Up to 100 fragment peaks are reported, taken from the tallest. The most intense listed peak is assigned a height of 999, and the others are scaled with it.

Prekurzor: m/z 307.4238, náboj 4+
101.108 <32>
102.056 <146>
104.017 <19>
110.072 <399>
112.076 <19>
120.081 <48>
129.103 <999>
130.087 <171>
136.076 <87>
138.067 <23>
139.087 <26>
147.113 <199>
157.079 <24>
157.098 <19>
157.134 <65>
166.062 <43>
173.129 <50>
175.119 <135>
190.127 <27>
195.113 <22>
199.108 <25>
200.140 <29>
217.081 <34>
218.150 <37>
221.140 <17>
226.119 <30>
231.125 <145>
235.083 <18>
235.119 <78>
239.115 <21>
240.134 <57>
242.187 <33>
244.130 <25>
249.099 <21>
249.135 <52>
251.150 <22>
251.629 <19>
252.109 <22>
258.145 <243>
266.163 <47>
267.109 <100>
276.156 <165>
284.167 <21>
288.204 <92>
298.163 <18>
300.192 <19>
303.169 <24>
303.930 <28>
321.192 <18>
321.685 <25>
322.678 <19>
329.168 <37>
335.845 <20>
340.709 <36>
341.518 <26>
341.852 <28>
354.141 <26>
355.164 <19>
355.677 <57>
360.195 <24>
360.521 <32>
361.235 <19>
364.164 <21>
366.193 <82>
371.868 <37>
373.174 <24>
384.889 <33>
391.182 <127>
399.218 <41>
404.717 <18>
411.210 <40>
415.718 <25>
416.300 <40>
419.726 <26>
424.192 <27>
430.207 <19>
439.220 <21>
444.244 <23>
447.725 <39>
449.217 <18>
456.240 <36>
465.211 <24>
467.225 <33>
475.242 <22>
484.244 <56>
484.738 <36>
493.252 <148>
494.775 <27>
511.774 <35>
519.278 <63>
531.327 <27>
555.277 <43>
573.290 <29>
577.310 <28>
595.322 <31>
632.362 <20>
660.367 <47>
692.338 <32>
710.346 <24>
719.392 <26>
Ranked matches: {"LKHESLKDEK": "99%"}
Modified residues: none; Calculated monoisotopic mass: 1225.6667 Da; Error: -0.5 ppm; Cleavages seen: 9 of 9; Protein match: Meiosis-specific nuclear structural protein 1 (MNS1, Q8NEH6); Species: Homo sapiens; Precursor neutral mass: 1225.666 Da
Peak assignments:
101.108	imm K
102.056	imm E
110.072	imm H
129.103	y1-H2O
130.087	y1-NH3
147.113	y1
190.127	b3^2+
199.108	b5^3+
242.187	b2
251.629	y4-NH3^2+
258.145	y2-H2O
276.156	y2
298.163	b5^2+
303.169	prec-NH3^4+
329.168	y8^3+
354.141	internal HES
360.195	y6^2+
361.235	b3-H2O
371.868	y9^3+
373.174	y3-H2O
391.182	y3
415.718	y7-H2O^2+
444.244	internal SLKD
467.225	internal HESL
484.244	y8-H2O^2+
484.738	y8-NH3^2+
493.252	y8^2+
519.278	y4
577.310	b5-H2O
595.322	b5
632.362	y5
719.392	y6

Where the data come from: Source organism: Homo sapiens. The sample: material: ejaculated spermatozoa. Enzymatic digestion was performed using trypsin. Note that fragmentation was by HCD.